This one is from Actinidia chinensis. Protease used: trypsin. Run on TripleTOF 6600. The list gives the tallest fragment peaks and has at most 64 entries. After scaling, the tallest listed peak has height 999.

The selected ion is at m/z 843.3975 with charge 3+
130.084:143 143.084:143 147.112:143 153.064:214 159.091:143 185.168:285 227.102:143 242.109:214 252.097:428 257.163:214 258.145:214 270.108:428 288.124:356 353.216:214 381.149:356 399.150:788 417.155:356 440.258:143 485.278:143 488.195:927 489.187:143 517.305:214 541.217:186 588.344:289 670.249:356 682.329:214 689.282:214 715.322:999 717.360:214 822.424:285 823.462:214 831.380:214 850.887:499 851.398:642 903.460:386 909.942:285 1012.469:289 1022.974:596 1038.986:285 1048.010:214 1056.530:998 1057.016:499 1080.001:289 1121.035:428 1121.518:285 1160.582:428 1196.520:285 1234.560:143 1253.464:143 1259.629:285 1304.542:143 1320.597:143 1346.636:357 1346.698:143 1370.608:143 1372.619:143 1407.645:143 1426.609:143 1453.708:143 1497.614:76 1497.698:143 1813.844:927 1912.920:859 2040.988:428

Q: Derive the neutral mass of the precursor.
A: Using (m/z − 1.00728) × 3, the mass is 2527.171 Da.

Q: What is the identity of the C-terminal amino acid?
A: Lysine (K)

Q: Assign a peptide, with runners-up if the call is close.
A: (+42.01)-GSTEAQVIGC(+57.02)HSVEQWEAEIQK
Estimated confidence: high, 99%

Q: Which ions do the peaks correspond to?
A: 130.084 (y1-17); 147.112 (y1); 159.091 (W immonium); 257.163 (y2-18); 258.145 (y2-17); 270.108 (b3-18); 288.124 (b3); 399.150 (b4-18); 417.155 (b4); 488.195 (b5); 517.305 (y4); 588.344 (y5); 715.322 (b7); 850.887 (y14(2+)); 903.460 (y7); 1012.469 (y17-17(2+)); 1048.010 (y18-17(2+)); 1056.530 (y18(2+)); 1121.035 (y19(2+)); 1259.629 (y10); 1346.636 (y11); 1813.844 (y15); 1912.920 (y16); 2040.988 (y17)

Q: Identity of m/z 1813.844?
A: m/z 1813.844 = y15; the last 15 residues (IGCHSVEQWEAEIQK), charge 1+.

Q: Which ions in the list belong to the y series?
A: y1, y4, y5, y7, y10, y11, y14, y15, y16, y17, y18 and y19.

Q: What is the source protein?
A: Thioredoxin H-type like (CEY00_Acc04603, A0A2R6RMP7), residues 2 to 23.